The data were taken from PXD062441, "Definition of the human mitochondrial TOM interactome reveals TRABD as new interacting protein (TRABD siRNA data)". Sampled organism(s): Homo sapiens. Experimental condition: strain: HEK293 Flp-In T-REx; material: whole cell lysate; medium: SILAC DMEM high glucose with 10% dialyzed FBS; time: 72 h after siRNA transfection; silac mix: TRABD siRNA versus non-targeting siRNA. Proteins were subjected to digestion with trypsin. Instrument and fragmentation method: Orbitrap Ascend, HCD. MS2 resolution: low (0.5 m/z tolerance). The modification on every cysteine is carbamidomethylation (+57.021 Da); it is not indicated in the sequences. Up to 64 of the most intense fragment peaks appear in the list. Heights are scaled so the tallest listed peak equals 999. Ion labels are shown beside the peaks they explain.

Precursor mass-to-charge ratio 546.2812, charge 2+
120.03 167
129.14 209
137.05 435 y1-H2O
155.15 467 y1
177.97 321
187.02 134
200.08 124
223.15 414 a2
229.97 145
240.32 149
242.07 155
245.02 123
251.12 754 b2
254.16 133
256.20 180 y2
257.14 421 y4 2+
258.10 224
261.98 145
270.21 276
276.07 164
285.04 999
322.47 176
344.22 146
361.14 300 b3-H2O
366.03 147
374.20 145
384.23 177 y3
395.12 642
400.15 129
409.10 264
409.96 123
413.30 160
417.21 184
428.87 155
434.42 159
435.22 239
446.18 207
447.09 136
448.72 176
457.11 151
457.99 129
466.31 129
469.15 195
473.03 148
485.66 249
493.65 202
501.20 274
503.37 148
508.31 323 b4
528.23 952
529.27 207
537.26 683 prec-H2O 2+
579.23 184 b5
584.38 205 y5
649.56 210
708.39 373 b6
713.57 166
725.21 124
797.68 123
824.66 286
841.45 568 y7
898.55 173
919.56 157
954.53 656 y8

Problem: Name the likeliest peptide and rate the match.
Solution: HLQEAEQTK[+8.0142], secure